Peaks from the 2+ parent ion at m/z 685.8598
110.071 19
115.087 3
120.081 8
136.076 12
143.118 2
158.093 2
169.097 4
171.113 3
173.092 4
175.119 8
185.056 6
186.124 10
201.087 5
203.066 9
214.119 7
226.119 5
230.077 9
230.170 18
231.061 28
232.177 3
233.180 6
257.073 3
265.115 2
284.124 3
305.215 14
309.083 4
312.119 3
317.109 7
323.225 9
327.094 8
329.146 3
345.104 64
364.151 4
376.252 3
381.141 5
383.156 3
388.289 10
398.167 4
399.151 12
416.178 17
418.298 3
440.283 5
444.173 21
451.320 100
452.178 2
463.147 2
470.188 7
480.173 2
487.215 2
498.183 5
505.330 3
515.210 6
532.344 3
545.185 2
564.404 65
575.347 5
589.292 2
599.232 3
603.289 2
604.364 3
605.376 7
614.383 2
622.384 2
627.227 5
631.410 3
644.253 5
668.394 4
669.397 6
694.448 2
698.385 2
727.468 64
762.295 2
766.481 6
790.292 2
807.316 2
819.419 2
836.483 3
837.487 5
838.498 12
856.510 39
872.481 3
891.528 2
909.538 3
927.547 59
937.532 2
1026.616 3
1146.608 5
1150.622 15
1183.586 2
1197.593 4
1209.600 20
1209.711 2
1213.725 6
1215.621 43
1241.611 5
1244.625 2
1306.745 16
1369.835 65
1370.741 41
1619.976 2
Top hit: DDNVAEYLK[TMTpro] - almost certain
Molecular formula: C54[13C]7H96N12[15N]2O21; Monoisotopic mass: 1369.7050 Da; Explained intensity: 56%; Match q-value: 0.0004; Observed mass: 1369.705 Da; Residues the ladder does not order: none
Peak assignments: 451.320 is y1 | 564.404 is y2 | 727.468 is y3 | 856.510 is y4 | 927.547 is y5 | 1026.616 is y6 | 231.061 is b2 | 345.104 is b3 | 444.173 is b4 | 515.210 is b5 | 644.253 is b6 | 807.316 is b7 | 838.498 is y4-H2O | 909.538 is y5-H2O | 327.094 is b3-H2O | 498.183 is b5-NH3 | 627.227 is b6-NH3 | 790.292 is b7-NH3 | 203.066 is a2 | 317.109 is a3 | 416.178 is a4 | 487.215 is a5 | 143.118 is internal VA-CO | 171.113 is internal VA | 173.092 is internal AE-CO | 186.124 is internal NV-CO | 201.087 is internal AE | 214.119 is internal NV | 230.077 is internal DN | 329.146 is internal DNV | 364.151 is internal AEY | 136.076 is imm. Y | 305.215 is intact tag

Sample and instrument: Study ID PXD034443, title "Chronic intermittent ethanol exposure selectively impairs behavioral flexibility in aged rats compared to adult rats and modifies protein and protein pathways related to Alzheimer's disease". The sample was prepared from Rattus norvegicus. Sample conditions: material: hippocampus; time: young adult (8 weeks old at start); tmt mix: ethanol gavage and water gavage rats; fraction: 8. The digestion used trypsin. Data acquired on Q Exactive HF.